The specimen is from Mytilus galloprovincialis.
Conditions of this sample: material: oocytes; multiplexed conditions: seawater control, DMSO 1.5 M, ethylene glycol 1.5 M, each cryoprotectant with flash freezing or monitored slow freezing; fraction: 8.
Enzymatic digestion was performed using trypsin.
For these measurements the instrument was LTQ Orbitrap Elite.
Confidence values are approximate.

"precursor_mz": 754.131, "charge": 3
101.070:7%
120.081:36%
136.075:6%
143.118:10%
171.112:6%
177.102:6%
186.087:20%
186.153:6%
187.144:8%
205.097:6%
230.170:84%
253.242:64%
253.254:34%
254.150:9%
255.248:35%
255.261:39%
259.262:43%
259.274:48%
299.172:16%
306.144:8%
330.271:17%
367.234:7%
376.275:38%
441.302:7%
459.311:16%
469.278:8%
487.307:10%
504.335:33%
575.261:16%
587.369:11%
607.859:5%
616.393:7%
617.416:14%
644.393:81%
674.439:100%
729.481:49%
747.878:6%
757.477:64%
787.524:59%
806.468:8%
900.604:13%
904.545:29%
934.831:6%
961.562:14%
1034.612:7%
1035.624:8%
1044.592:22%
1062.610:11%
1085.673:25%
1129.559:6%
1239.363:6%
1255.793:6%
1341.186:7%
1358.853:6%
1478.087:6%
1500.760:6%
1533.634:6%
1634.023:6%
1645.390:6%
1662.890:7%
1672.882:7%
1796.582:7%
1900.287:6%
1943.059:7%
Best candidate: K[+229.1629]TQGIFGTIGQLLGLQK[+229.1629]
Est. probability: 0.99
Alternative assignments: nothing close
PTMs: a TMT 6/10/11-plex tag on K1 and a TMT 6/10/11-plex tag on K17
Chemical formula: C98[13C]8H180N24[15N]2O27
Theoretical neutral mass: 2259.3720 Da
Explained intensity: 66%
Cleavages seen: 14 of 16
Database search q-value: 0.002
From protein: Cytochrome b-c1 complex subunit 7 (MGAL_10B088253, A0A8B6FTK6)
Organism: Mytilus galloprovincialis
Observed mass: 2259.371 Da
Stretches of unproven order: K1-T2, G10-Q11
Peak assignments: 101.070 imm Q, 120.081 imm F, 143.118 GI-CO internal, 171.112 GI internal, 177.102 FG-CO internal, 186.087 QG internal, 205.097 FG internal, 230.170 cleaved tag, 299.172 QGI internal, 306.144 FGT internal, 330.271 a1, 376.275 y1, 441.302 b2-H2O, 459.311 b2, 487.307 y2-NH3, 504.335 y2, 587.369 b3, 607.859 b10-H2O^2, 616.393 a4, 617.416 y3, 644.393 b4, 674.439 y4, 729.481 a5, 757.477 b5, 787.524 y5, 900.604 y6, 904.545 b6, 961.562 b7, 1034.612 a8, 1035.624 a8+i, 1044.592 b8-H2O, 1062.610 b8, 1085.673 y8